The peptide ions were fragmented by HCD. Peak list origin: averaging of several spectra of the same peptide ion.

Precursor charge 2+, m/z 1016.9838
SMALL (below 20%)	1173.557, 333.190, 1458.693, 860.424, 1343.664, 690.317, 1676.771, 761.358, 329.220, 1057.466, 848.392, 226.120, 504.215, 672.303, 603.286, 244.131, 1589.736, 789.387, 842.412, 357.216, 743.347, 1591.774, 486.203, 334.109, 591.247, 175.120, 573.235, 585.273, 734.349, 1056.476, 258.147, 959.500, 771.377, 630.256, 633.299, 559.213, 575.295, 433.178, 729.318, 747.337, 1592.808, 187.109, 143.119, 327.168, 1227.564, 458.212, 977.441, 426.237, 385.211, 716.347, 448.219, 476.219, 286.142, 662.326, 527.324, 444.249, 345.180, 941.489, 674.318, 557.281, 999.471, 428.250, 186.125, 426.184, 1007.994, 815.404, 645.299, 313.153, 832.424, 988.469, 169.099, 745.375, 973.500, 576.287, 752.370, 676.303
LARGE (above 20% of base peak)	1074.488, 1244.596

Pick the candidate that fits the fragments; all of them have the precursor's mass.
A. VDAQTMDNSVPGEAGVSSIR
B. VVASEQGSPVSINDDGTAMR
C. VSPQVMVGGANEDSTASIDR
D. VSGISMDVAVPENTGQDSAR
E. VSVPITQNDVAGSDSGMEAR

Candidate D. The b and y ions that match come to 2 for A, 3 for B, 3 for C, 23 for D and 2 for E.

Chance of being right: 0.99
Assigned peaks: b2-H2O at 169.099, y1 at 175.120, b2 at 187.109, b3-H2O at 226.120, b3 at 244.131, SGI internal at 258.147, DVA internal at 286.142, a4 at 329.220, y3 at 333.190, SMD internal at 334.109, SGIS internal at 345.180, b4 at 357.216, DVAV internal at 385.211, b5-H2O at 426.237, SMDV internal at 433.178, b5 at 444.249, y4 at 448.219, b6-H2O at 557.281, b6 at 575.295, y6 at 633.299, a7 at 662.326, b7-H2O at 672.303, b7 at 690.317, y7 at 734.349, b8-H2O at 771.377, b8 at 789.387, a9 at 832.424, b9-H2O at 842.412, y8 at 848.392, b9 at 860.424, b10-H2O at 941.489, b10 at 959.500, y9 at 977.441, precursor-H2O^2+ at 1007.994, y10-H2O at 1056.476, y10-NH3 at 1057.466, y10 at 1074.488, y11 at 1173.557, y12-NH3 at 1227.564, y12 at 1244.596, y13 at 1343.664, y14 at 1458.693, y15 at 1589.736, y16 at 1676.771